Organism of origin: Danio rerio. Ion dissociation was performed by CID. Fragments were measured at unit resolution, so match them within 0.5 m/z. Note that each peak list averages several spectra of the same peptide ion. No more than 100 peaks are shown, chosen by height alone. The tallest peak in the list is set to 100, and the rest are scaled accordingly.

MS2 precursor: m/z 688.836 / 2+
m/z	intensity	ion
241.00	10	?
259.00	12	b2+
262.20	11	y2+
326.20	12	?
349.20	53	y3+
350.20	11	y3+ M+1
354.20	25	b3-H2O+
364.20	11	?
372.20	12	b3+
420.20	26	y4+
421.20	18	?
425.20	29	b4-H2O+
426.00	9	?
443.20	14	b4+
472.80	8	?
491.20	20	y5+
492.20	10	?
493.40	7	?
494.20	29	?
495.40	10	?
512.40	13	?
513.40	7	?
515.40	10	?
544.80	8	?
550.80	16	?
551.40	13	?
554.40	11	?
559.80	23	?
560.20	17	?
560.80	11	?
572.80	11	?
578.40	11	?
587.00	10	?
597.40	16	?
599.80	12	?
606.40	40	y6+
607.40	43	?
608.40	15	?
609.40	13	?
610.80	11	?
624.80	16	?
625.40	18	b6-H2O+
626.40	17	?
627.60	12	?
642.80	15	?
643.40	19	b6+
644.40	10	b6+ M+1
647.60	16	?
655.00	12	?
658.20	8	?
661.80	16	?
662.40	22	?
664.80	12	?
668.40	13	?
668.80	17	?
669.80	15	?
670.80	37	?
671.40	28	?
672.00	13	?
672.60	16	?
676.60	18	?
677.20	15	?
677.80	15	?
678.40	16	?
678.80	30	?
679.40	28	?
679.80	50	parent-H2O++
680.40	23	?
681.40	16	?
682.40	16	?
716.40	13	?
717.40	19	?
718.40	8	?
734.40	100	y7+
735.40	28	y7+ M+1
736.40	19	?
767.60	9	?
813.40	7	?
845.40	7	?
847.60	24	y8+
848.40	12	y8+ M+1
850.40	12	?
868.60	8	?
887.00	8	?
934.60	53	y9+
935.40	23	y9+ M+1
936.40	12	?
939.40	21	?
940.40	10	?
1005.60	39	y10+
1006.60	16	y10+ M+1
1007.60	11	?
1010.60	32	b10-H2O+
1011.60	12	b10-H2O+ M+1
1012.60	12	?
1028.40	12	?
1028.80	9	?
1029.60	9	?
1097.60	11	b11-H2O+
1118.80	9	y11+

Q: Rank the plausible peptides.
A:
1. EEIASIQDAASSR - firm

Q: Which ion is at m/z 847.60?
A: That peak, m/z 847.60, is y8+: the last 8 residues (IQDAASSR), charge 1+.